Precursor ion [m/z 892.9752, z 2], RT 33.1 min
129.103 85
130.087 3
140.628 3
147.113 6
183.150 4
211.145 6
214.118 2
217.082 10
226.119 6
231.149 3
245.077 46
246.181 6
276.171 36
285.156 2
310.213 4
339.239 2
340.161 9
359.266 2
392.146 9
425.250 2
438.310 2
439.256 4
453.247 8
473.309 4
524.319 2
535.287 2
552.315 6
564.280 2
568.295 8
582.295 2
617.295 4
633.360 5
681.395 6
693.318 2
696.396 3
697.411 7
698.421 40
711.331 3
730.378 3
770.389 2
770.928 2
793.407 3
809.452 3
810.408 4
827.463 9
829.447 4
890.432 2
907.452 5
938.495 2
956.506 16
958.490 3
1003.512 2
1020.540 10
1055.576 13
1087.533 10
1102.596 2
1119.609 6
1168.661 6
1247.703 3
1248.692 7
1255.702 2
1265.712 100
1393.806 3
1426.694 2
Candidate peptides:
- DEFKPLVEEPQNLVK (prob. 99%)
PTMs: none
Formula: C81H129N19O26
Precursor error: +0.1 ppm
Matched intensity: 89%
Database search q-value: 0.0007
Precursor neutral mass: 1783.936 Da
What each peak is: 129.103 -> y1-H2O, 130.087 -> y1-NH3, 147.113 -> y1, 183.150 -> int(PL-CO), 211.145 -> int(PL), 217.082 -> a2, 226.119 -> int(PQ), 245.077 -> b2, 246.181 -> y2, 276.171 -> int(FK), 310.213 -> int(PLV), 339.239 -> int(KPL), 340.161 -> int(PQN), 359.266 -> y3, 392.146 -> b3, 438.310 -> int(KPLV), 439.256 -> int(PLVE), 453.247 -> int(PQNL), 473.309 -> y4, 552.315 -> int(PQNLV), 568.295 -> int(PLVEE), 617.295 -> b5, 633.360 -> y11^2, 681.395 -> y6-NH3, 697.411 -> y12^2, 698.421 -> y6, 730.378 -> b6, 770.389 -> b13^2, 809.452 -> y7-H2O, 827.463 -> y7, 829.447 -> b7, 938.495 -> y8-H2O, 956.506 -> y8, 958.490 -> b8, 1055.576 -> y9, 1087.533 -> b9, 1168.661 -> y10, 1247.703 -> y11-H2O, 1248.692 -> y11-NH3, 1265.712 -> y11, 1393.806 -> y12, 1426.694 -> b12

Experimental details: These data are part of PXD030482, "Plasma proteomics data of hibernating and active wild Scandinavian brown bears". In terms of species, the sample is from Ursus arctos arctos. Recorded for this sample: material: blood plasma (EDTA); extract: 50K MWCO filter permeate. Protease for the digest: trypsin. For these measurements the instrument was Q Exactive HF and fragmentation was done by HCD.